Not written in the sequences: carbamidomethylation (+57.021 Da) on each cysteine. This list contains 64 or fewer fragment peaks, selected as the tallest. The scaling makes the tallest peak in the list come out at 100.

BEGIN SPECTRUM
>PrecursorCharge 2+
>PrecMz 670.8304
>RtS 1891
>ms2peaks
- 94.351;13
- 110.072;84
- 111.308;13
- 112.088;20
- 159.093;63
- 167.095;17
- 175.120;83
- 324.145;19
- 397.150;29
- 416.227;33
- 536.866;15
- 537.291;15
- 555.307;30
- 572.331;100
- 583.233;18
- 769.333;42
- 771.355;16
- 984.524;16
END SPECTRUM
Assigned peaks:
* 175.120 = y1 +R
* 572.331 = y5
* 769.333 = b7
* 555.307 = y5-NH3
* 324.145 = internal WH
* 397.150 = internal HGSD
* 110.072 = Imm-H
* 112.088 = Imm-R-NH3
* 159.093 = Imm-W
Peptide call: SVWHGSDPSGRR
ID confidence: about even
Next best: n/a
Neutral mass: 1339.646 Da

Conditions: The sample comes from Mus musculus. Sample conditions: strain: AML12; material: extracellular vesicles from hepatocyte conditioned medium; genotype: wild type; medium: serum-free medium; time: 48 h conditioning; extract: ultracentrifugation EV pellet. Enzyme used for proteolysis: trypsin. MS/MS acquired on Q Exactive.